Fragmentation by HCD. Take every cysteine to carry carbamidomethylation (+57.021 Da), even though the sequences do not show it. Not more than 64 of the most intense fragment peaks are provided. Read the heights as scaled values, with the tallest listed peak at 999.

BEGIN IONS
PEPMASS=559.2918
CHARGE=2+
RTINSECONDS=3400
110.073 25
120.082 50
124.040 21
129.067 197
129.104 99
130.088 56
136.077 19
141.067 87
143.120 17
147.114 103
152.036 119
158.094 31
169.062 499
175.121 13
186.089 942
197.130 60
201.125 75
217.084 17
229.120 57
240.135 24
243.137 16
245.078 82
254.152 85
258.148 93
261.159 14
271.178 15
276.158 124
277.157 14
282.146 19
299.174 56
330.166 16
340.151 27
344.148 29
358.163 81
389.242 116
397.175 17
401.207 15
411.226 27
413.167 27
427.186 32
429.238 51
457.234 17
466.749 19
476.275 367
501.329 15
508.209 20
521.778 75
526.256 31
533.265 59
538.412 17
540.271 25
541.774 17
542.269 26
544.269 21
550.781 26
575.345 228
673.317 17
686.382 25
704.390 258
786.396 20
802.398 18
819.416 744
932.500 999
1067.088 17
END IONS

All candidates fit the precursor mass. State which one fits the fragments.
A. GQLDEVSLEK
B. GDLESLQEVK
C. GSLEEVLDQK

Answer: A

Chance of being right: 99%
What each peak is: 129.104 is y1-H2O | 130.088 is y1-NH3 | 147.114 is y1 | 158.094 is a2 | 169.062 is b2-NH3 | 186.089 is b2 | 201.125 is int(SL) | 217.084 is int(DE-CO) | 229.120 is int(LD) | 243.137 is int(LE) | 245.078 is int(DE) | 258.148 is y2-H2O | 271.178 is a3 | 276.158 is y2 | 282.146 is b3-NH3 | 299.174 is b3 | 330.166 is int(SLE) | 340.151 is int(LDE-H2O) | 344.148 is int(DEV) | 358.163 is int(LDE) | 389.242 is y3 | 397.175 is b4-NH3 | 401.207 is y7-H2O^2+ | 429.238 is int(EVSL) | 457.234 is int(LDEV) | 466.749 is y8^2+ | 476.275 is y4 | 521.778 is y9-H2O^2+ | 550.781 is p-NH3^2+ | 575.345 is y5 | 686.382 is y6-H2O | 704.390 is y6 | 819.416 is y7 | 932.500 is y8